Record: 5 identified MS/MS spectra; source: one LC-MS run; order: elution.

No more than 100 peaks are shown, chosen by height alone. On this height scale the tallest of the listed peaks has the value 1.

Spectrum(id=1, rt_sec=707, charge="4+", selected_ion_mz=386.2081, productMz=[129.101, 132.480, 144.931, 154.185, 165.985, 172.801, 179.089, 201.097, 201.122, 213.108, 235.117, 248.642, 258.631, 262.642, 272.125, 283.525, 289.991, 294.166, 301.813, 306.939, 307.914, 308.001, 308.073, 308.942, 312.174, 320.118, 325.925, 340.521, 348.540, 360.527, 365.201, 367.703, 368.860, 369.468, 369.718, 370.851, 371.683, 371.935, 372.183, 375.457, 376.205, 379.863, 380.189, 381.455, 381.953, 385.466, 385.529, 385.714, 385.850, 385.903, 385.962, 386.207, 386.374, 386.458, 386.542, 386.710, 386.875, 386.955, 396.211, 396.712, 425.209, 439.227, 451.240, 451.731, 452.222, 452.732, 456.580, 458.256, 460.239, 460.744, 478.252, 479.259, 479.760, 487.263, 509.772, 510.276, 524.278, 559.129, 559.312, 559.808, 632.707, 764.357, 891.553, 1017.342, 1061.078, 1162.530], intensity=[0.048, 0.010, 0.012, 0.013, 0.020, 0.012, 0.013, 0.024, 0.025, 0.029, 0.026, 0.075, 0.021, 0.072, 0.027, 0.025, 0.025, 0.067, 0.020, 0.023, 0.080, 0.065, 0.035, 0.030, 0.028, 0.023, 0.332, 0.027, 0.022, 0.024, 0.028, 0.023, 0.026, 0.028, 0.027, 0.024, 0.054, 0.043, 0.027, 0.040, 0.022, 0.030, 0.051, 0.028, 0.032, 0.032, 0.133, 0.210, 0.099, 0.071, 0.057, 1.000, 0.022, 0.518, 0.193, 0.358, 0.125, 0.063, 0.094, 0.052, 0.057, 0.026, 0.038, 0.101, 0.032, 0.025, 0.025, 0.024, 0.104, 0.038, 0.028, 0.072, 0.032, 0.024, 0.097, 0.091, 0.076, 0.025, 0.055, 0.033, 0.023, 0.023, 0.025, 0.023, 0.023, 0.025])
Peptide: RHMVVQGGNRPYK [high]
PTMs: none; Intensity explained: 50%
Ion assignments: 367.703 = y6(2+), 396.211 = y7(2+), 460.239 = y8(2+), 509.772 = y9(2+), 559.312 = y10(2+), 294.166 = b2, 425.209 = b3, 213.108 = b3(2+), 524.278 = b4, 262.642 = b4(2+), 312.174 = b5(2+), 376.205 = b6(2+), 129.101 = y1-H2O, 451.731 = y8-NH3(2+), 381.953 = precursor-NH3(4+), 386.207 = precursor(4+), 386.458 = precursor(4+) isotope, 386.710 = precursor(4+) 2nd isotope, 396.712 = y7(2+) isotope, 460.744 = y8(2+) isotope, 510.276 = y9(2+) isotope

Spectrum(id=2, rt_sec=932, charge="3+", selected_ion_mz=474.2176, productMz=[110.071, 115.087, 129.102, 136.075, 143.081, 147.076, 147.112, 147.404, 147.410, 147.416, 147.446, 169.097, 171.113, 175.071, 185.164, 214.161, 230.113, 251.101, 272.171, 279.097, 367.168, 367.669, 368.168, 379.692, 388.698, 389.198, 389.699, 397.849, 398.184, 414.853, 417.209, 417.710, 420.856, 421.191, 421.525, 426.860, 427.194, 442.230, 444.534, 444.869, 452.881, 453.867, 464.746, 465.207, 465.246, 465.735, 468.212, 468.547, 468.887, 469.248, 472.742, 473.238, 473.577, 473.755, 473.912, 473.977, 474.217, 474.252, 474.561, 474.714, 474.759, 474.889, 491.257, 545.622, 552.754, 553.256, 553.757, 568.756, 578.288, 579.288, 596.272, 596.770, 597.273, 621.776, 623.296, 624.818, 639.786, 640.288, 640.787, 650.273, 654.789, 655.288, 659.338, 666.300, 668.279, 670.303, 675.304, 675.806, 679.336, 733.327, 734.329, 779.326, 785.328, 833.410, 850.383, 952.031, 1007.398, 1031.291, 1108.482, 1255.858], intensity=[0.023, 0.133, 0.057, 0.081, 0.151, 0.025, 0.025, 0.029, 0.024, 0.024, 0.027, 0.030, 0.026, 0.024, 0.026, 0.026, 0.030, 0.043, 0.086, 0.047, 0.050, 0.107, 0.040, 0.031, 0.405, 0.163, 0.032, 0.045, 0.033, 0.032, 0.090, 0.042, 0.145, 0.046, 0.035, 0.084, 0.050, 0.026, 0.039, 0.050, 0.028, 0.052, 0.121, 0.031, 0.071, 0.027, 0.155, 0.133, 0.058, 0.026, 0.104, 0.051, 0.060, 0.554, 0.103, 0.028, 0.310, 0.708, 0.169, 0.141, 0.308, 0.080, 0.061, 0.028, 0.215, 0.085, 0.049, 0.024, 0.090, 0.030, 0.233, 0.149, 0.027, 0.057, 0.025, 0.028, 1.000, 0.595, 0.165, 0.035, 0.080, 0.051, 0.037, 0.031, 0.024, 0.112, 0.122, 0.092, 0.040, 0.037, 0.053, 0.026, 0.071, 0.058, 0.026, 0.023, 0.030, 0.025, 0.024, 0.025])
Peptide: AASSC[+57.0215]GLC[+57.0215]GREPR [fairly high]
PTMs: carbamidomethylation on C5 and carbamidomethylation on C8; Intensity explained: 41%
Ion assignments: 272.171 = y2, 552.754 = y9(2+), 596.272 = y10(2+), 397.849 = y10(3+), 639.786 = y11(2+), 426.860 = y11(3+), 675.304 = y12(2+), 143.081 = b2, 230.113 = b3, 666.300 = y12-H2O(2+), 115.087 = a2, 468.212 = precursor-H2O(3+), 474.217 = precursor(3+), 398.184 = y10(3+) isotope, 427.194 = y11(3+) isotope, 468.547 = precursor-H2O(3+) isotope, 553.256 = y9(2+) isotope, 553.757 = y9(2+) 2nd isotope, 596.770 = y10(2+) isotope, 597.273 = y10(2+) 2nd isotope, 640.288 = y11(2+) isotope, 640.787 = y11(2+) 2nd isotope, 675.806 = y12(2+) isotope

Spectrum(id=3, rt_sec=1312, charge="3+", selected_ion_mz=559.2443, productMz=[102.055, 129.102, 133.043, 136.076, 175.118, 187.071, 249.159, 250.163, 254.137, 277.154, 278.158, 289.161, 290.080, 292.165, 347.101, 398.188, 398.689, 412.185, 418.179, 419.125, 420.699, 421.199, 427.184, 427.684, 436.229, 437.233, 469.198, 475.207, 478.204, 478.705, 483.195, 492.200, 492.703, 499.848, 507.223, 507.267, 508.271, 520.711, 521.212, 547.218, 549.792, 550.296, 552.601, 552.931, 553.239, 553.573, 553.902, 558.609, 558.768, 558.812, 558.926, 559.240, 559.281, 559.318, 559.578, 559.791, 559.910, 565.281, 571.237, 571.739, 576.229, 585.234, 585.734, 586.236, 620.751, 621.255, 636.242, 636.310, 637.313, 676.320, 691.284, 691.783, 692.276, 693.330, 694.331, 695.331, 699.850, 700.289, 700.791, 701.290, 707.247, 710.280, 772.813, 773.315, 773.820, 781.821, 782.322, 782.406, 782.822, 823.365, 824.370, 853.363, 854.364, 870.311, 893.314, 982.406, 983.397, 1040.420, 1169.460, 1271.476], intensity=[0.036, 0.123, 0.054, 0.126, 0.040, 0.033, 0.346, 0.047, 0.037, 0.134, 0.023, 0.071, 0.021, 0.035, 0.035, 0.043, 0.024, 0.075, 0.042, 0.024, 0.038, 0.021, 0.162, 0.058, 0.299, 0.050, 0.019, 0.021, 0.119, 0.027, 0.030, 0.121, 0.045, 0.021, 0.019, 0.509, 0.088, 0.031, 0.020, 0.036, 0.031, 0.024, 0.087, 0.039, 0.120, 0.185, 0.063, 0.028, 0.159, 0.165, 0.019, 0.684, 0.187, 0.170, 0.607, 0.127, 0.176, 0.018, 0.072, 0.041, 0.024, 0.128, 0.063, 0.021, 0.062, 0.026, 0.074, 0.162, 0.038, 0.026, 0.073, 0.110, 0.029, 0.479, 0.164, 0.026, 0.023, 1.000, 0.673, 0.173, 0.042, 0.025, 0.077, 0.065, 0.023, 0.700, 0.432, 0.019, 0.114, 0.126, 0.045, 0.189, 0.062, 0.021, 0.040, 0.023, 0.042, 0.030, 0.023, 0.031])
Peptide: LYKC[+57.0215]EEC[+57.0215]GEAFNR [high]
PTMs: carbamidomethylation on C4 and carbamidomethylation on C7; Intensity explained: 84%
Ion assignments: 175.118 = y1, 289.161 = y2, 436.229 = y3, 507.267 = y4, 254.137 = y4(2+), 636.310 = y5, 693.330 = y6, 853.363 = y7, 427.184 = y7(2+), 982.406 = y8, 1271.476 = y10, 636.242 = y10(2+), 700.289 = y11(2+), 781.821 = y12(2+), 277.154 = b2, 565.281 = b4, 823.365 = b6, 412.185 = b6(2+), 983.397 = b7, 492.200 = b7(2+), 1040.420 = b8, 520.711 = b8(2+), 1169.460 = b9, 585.234 = b9(2+), 620.751 = b10(2+), 418.179 = y7-H2O(2+), 547.218 = y9-H2O(2+), 691.284 = y11-H2O(2+), 772.813 = y12-H2O(2+), 483.195 = b7-H2O(2+), 576.229 = b9-H2O(2+), 249.159 = a2, 553.239 = precursor-H2O(3+), 553.573 = precursor-NH3(3+), 559.240 = precursor(3+), 187.071 = internal-GE, 290.080 = internal-C[+57.0215]E, 292.165 = internal-YK, 347.101 = internal-EC[+57.0215]G, 419.125 = internal-C[+57.0215]EE, 102.055 = imm(E), 133.043 = imm(C(cam)), 136.076 = imm(Y), 250.163 = a2 isotope, 278.158 = b2 isotope, 427.684 = y7(2+) isotope, 437.233 = y3 isotope, 492.703 = b7(2+) isotope, 508.271 = y4 isotope, 521.212 = b8(2+) isotope, 553.902 = precursor-NH3(3+) isotope, 559.578 = precursor(3+) isotope, 559.910 = precursor(3+) 2nd isotope, 585.734 = b9(2+) isotope, 586.236 = b9(2+) 2nd isotope, 621.255 = b10(2+) isotope, 637.313 = y5 isotope, 691.783 = y11-H2O(2+) isotope, 694.331 = y6 isotope, 695.331 = y6 2nd isotope, 700.791 = y11(2+) isotope, 701.290 = y11(2+) 2nd isotope, 773.315 = y12-H2O(2+) isotope, 773.820 = y12-H2O(2+) 2nd isotope, 782.322 = y12(2+) isotope, 782.822 = y12(2+) 2nd isotope, 824.370 = b6 isotope, 854.364 = y7 isotope

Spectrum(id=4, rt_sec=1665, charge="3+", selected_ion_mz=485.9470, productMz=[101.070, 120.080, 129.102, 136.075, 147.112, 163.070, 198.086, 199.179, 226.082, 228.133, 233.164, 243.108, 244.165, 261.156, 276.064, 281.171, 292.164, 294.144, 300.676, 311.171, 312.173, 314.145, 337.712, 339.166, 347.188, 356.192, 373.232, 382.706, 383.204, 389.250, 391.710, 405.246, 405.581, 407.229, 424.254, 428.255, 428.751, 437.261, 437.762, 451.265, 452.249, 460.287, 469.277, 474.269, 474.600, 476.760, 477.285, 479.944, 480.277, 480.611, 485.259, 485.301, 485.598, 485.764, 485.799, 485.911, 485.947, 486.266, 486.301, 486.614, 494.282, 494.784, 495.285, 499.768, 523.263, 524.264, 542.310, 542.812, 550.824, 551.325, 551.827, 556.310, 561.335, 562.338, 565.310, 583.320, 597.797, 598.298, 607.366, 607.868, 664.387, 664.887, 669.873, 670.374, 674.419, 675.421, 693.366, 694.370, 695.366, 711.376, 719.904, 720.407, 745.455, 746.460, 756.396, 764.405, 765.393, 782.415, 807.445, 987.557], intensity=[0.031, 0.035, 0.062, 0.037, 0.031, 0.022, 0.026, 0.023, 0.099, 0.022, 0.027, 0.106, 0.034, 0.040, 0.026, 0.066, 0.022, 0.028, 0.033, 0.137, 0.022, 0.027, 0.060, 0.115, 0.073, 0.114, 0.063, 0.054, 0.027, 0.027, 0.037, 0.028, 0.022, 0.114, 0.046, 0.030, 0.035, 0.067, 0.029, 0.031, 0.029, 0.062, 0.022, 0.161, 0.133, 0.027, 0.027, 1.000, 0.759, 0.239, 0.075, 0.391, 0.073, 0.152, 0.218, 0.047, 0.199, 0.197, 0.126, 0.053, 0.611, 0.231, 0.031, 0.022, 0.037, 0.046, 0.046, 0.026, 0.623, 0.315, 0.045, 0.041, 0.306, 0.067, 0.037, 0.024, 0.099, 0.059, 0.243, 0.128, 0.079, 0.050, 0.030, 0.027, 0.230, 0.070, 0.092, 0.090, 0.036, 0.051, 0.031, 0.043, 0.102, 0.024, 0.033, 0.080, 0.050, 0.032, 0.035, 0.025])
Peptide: QNIINQAITAKNK [high]
PTMs: none; Intensity explained: 69%
Ion assignments: 147.112 = y1, 261.156 = y2, 389.250 = y3, 460.287 = y4, 561.335 = y5, 281.171 = y5(2+), 674.419 = y6, 337.712 = y6(2+), 745.455 = y7, 373.232 = y7(2+), 437.261 = y8(2+), 987.557 = y9, 494.282 = y9(2+), 550.824 = y10(2+), 607.366 = y11(2+), 405.246 = y11(3+), 664.387 = y12(2+), 243.108 = b2, 356.192 = b3, 469.277 = b4, 583.320 = b5, 711.376 = b6, 782.415 = b7, 129.102 = y1-H2O, 428.255 = y8-H2O(2+), 428.751 = y8-NH3(2+), 542.310 = y10-NH3(2+), 226.082 = b2-NH3, 339.166 = b3-NH3, 451.265 = b4-H2O, 452.249 = b4-NH3, 565.310 = b5-H2O, 693.366 = b6-H2O, 764.405 = b7-H2O, 765.393 = b7-NH3, 101.070 = a1, 479.944 = precursor-H2O(3+), 485.947 = precursor(3+), 228.133 = internal-NI, 314.145 = internal-NQA, 405.581 = y11(3+) isotope, 437.762 = y8(2+) isotope, 480.277 = precursor-H2O(3+) isotope, 480.611 = precursor-H2O(3+) 2nd isotope, 494.784 = y9(2+) isotope, 495.285 = y9(2+) 2nd isotope, 542.812 = y10-NH3(2+) isotope, 551.325 = y10(2+) isotope, 551.827 = y10(2+) 2nd isotope, 562.338 = y5 isotope, 607.868 = y11(2+) isotope, 664.887 = y12(2+) isotope, 675.421 = y6 isotope, 746.460 = y7 isotope

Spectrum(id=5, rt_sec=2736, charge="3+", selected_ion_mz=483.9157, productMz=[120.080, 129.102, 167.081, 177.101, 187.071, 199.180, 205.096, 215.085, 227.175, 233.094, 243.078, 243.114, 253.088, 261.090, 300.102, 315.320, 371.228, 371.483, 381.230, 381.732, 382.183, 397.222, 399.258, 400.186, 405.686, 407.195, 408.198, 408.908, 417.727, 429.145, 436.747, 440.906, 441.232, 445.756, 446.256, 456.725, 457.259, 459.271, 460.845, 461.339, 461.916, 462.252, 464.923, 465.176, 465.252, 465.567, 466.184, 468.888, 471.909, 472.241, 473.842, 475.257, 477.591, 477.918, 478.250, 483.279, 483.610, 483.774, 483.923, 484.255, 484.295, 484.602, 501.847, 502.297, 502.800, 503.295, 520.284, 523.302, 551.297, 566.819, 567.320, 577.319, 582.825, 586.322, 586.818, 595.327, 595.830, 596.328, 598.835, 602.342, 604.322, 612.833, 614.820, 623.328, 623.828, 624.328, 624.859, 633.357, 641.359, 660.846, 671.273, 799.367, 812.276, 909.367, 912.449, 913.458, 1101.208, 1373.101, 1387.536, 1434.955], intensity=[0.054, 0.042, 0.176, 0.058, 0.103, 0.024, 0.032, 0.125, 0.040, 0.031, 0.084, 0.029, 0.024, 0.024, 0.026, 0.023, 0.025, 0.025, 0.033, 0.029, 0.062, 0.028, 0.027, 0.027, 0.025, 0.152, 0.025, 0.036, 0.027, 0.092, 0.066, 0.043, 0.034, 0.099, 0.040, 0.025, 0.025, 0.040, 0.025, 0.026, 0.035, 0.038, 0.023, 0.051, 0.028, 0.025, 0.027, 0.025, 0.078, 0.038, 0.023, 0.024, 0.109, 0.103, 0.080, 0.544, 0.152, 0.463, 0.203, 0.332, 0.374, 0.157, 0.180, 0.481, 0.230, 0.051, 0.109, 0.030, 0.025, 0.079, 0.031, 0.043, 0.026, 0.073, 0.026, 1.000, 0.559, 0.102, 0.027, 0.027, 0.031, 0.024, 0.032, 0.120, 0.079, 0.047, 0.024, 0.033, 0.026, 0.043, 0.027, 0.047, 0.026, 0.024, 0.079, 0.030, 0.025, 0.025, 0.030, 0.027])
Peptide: EMGEIEKLLMEK [high]
PTMs: none; Intensity explained: 47%
Ion assignments: 407.195 = y3, 520.284 = y4, 633.357 = y5, 381.230 = y6(2+), 445.756 = y7(2+), 502.297 = y8(2+), 566.819 = y9(2+), 595.327 = y10(2+), 397.222 = y10(3+), 660.846 = y11(2+), 261.090 = b2, 129.102 = y1-H2O, 436.747 = y7-H2O(2+), 586.322 = y10-H2O(2+), 243.078 = b2-H2O, 300.102 = b3-H2O, 429.145 = b4-H2O, 671.273 = b6-H2O, 799.367 = b7-H2O, 400.186 = b7-H2O(2+), 912.449 = b8-H2O, 456.725 = b8-H2O(2+), 233.094 = a2, 477.918 = precursor-H2O(3+), 187.071 = internal-GE, 199.180 = internal-LL-CO, 227.175 = internal-LL, 371.228 = internal-IEK, 381.732 = y6(2+) isotope, 408.198 = y3 isotope, 446.256 = y7(2+) isotope, 478.250 = precursor-H2O(3+) isotope, 502.800 = y8(2+) isotope, 567.320 = y9(2+) isotope, 586.818 = y10-H2O(2+) isotope, 595.830 = y10(2+) isotope, 596.328 = y10(2+) 2nd isotope, 913.458 = b8-H2O isotope

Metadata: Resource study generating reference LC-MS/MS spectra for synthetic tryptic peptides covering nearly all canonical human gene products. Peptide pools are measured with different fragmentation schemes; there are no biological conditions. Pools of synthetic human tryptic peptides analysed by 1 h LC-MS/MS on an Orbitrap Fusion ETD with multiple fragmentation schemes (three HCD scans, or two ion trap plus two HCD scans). Sample conditions: run type: standard. The data were collected using HCD fragmentation. The peptides are synthetic standards.